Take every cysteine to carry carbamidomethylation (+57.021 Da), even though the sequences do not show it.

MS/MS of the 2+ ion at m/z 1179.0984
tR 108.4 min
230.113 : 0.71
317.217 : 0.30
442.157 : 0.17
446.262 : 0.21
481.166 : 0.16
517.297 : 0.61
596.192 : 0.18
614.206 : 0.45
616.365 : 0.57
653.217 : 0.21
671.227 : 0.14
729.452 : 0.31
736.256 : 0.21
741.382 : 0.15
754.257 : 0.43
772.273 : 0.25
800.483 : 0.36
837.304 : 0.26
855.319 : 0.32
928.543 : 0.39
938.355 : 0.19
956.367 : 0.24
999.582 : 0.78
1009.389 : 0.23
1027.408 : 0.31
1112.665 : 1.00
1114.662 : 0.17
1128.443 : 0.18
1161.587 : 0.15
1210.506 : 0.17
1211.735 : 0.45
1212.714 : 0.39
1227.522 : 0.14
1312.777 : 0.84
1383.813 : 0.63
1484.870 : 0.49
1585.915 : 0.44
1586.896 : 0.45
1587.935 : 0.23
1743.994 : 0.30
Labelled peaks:
mz,ion
317.217,y3
442.157,b5
446.262,y4
481.166,b6-H2O
517.297,y5
596.192,b7-H2O
614.206,b7
616.365,y6
653.217,b8-H2O
671.227,b8
729.452,y7
754.257,b9-H2O
772.273,b9
800.483,y8
855.319,b10-H2O
928.543,y9
956.367,b11-H2O
999.582,y10
1027.408,b12-H2O
1112.665,y11
1128.443,b13-H2O
1211.735,y12
1227.522,b14-H2O
1312.777,y13
1383.813,y14
1484.870,y15
1585.915,y16
1743.994,y18
Rank 1: T[-18.0106]GDDAGDGTTTATVLAQAIVAEGLK (30%); TGD[-18.0106]DAGDGTTTATVLAQAIVAEGLK (25%); TGDD[-18.0106]AGDGTTTATVLAQAIVAEGLK (25%); something else (20%)
These differ only in where the modification sits.
Measured neutral mass: 2356.182 Da

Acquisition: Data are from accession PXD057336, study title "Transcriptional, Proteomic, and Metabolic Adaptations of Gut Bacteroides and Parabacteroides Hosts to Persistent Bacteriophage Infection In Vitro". The digestion used trypsin. The instrument was Orbitrap Exploris 480, and the fragmentation method was HCD.